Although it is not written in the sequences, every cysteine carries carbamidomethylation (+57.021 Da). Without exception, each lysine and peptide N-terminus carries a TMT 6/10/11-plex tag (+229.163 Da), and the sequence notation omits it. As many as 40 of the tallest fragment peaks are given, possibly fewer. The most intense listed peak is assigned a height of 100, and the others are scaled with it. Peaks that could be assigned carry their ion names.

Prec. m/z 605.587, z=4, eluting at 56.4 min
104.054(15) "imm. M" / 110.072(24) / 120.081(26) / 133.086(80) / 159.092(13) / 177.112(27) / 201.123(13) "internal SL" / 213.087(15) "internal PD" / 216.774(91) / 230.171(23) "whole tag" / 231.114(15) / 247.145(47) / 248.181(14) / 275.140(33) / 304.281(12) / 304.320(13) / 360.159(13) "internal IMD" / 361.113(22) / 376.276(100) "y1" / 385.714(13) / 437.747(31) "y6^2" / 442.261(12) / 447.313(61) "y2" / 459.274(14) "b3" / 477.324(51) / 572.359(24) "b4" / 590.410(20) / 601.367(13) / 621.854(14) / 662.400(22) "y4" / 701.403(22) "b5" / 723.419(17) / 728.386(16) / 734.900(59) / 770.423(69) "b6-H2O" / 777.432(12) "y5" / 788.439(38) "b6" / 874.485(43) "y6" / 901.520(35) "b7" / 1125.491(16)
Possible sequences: {"GTALESLIMDITAPDSQAK": "99%"}
Formula: C99[13C]8H181N23[15N]2O35S; Cleavages seen: 10 of 18; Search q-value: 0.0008; Protein match: Microtubule-actin cross-linking factor 1 (Macf1, D3ZHV2); Location: 2323-2341; Species: Rattus norvegicus; Measured neutral mass: 2418.319 Da; Order not fixed by the main ion series: G1-A3, I8-A13, S16-Q17

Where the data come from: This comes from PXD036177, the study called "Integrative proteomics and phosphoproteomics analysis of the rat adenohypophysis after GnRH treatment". Species: Rattus norvegicus. Conditions of this sample: material: adenohypophysis; multiplexed conditions: negative control and GnRH (gonadorelin) treated. Digested with trypsin. The instrument was Q Exactive HF, and the fragmentation method was HCD.